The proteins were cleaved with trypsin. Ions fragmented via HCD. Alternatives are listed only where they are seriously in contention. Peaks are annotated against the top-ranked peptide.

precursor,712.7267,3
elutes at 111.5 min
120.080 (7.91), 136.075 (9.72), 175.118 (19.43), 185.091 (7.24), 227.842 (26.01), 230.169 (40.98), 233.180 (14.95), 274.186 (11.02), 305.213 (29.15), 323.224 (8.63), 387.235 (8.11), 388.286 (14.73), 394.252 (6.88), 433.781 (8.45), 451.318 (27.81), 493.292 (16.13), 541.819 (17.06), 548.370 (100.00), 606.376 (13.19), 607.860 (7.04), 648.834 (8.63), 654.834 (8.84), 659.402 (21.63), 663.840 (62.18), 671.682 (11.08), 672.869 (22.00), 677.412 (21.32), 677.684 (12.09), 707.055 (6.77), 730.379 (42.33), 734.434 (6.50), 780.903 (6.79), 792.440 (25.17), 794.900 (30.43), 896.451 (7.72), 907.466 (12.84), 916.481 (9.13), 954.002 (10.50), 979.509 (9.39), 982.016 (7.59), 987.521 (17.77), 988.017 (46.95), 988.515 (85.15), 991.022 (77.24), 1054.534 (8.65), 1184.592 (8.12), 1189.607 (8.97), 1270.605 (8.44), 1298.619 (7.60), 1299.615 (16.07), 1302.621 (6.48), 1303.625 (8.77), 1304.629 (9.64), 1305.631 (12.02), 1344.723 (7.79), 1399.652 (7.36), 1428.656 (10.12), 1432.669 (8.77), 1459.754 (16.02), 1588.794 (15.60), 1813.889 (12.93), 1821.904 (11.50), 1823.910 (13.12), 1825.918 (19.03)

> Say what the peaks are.
y1 451.318, y2 548.370, y3 677.412, y4 792.440, y5 907.466, y6 1054.534, y8 1270.605, y9 1399.652, b2^2+ 433.781, b4^2+ 541.819, b6 1344.723, b6^2+ 672.869, b7 1459.754, b7^2+ 730.379, b8 1588.794, b8^2+ 794.900, y3-18 659.402, precursor-17^3+ 707.055, immonium F 120.080, whole tag 305.213

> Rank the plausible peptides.
(tmtpro)-K(tmtpro)ESEFDDEPK(tmtpro) [near certain]

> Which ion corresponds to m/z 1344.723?
m/z 1344.723 corresponds to b6, i.e. the first 6 residues (KESEFD), charge 1+.